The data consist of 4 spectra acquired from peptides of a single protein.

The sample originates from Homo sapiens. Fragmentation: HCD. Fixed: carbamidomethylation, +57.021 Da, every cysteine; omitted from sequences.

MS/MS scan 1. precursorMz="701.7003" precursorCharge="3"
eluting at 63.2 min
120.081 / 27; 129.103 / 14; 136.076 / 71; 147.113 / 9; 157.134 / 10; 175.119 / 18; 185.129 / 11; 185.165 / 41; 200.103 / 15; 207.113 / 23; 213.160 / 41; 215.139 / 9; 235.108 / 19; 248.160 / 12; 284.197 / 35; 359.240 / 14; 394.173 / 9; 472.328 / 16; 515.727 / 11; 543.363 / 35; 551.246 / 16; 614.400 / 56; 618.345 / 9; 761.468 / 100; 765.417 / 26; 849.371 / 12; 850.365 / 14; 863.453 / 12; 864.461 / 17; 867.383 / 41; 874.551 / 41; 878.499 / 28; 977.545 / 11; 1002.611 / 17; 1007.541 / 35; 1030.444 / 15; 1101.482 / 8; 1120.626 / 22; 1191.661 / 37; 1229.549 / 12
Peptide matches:
#1 QPANPTEEYAQLFAALIAR (0.99)
Matched peaks: 120.081 is immonium F, 136.076 is immonium Y, 157.134 is AL-CO internal, 175.119 is y_1, 185.129 is AL internal, 200.103 is AQ internal, 207.113 is YA-CO internal, 235.108 is YA internal, 359.240 is y_3, 394.173 is b_4-NH3, 472.328 is y_4, 543.363 is y_5, 614.400 is y_6, 761.468 is y_7, 849.371 is b_8-H2O, 850.365 is b_8-NH3, 867.383 is b_8, 874.551 is y_8, 1002.611 is y_9, 1030.444 is b_9, 1101.482 is b_10, 1229.549 is b_11

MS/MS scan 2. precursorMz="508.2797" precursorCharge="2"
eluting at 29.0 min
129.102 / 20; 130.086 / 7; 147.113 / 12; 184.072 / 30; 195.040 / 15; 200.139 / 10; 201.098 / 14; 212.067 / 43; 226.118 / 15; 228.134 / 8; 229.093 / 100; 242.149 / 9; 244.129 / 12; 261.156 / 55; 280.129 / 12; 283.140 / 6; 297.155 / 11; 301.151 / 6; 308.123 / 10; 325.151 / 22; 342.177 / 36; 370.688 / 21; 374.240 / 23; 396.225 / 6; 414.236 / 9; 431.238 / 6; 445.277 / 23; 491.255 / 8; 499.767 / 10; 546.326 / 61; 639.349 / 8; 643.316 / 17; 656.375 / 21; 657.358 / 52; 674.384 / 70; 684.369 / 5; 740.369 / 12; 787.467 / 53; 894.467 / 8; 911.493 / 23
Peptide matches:
#1 NNIQTAINK (0.99)
Matched peaks: 129.102 is y_1-H2O, 130.086 is y_1-NH3, 147.113 is y_1, 200.139 is NI-CO internal, 201.098 is a_2, 212.067 is b_2-NH3, 228.134 is NI internal, 229.093 is b_2, 242.149 is IQ internal, 244.129 is y_2-NH3, 261.156 is y_2, 283.140 is QTA-H2O internal, 301.151 is QTA internal, 325.151 is b_3-NH3, 342.177 is b_3, 374.240 is y_3, 414.236 is IQTA internal, 445.277 is y_4, 499.767 is p-NH3^2, 546.326 is y_5, 656.375 is y_6-H2O, 657.358 is y_6-NH3, 674.384 is y_6, 787.467 is y_7

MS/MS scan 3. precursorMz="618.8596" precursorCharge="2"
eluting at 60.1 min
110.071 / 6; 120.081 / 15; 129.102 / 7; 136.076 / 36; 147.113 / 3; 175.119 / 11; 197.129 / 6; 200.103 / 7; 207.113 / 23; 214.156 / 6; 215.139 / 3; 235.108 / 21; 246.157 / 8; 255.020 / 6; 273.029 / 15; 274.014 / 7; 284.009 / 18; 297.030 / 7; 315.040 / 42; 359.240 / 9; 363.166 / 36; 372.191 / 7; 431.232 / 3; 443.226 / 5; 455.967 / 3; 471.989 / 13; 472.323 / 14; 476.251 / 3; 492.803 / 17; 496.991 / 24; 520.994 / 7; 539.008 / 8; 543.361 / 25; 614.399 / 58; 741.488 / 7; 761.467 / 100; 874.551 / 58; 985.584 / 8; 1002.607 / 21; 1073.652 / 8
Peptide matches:
#1 YAQLFAALIAR (0.99)
Matched peaks: 120.081 is immonium F, 136.076 is immonium Y, 175.119 is y_1, 200.103 is AQ internal, 207.113 is a_2, 235.108 is b_2, 246.157 is y_2, 359.240 is y_3, 363.166 is b_3, 472.323 is y_4, 476.251 is b_4, 543.361 is y_5, 614.399 is y_6, 761.467 is y_7, 874.551 is y_8, 985.584 is y_9-NH3, 1002.607 is y_9, 1073.652 is y_10

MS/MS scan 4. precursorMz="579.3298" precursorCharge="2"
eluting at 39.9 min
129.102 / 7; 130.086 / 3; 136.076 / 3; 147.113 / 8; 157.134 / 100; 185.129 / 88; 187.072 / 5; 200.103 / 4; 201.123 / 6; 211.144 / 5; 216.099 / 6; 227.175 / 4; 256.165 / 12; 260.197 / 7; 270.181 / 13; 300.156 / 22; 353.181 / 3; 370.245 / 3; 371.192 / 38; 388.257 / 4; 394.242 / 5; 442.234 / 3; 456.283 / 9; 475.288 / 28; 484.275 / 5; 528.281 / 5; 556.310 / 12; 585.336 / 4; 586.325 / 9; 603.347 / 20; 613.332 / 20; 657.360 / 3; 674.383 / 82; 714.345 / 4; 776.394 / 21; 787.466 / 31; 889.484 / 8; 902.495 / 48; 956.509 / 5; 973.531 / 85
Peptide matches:
#1 ALADIAQSQLK (0.99)
Matched peaks: 129.102 is y_1-H2O, 130.086 is y_1-NH3, 147.113 is y_1, 157.134 is a_2, 185.129 is b_2, 187.072 is AD internal, 200.103 is AQ internal, 216.099 is QS internal, 256.165 is b_3, 260.197 is y_2, 300.156 is LAD internal, 353.181 is b_4-H2O, 370.245 is y_3-H2O, 371.192 is b_4, 388.257 is y_3, 456.283 is a_5, 475.288 is y_4, 484.275 is b_5, 585.336 is y_5-H2O, 586.325 is y_5-NH3, 603.347 is y_5, 657.360 is y_6-NH3, 674.383 is y_6, 787.466 is y_7, 902.495 is y_8, 956.509 is y_9-NH3, 973.531 is y_9

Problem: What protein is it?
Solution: Mediator of RNA polymerase II transcription subunit 21 (MED21, Q13503).

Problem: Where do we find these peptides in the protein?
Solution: NNIQTAINK (36-44), QPANPTEEYAQLFAALIAR (46-64), YAQLFAALIAR (54-64), ALADIAQSQLK (121-131).

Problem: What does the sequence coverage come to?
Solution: Sequence coverage is 27% (39 of 144 residues).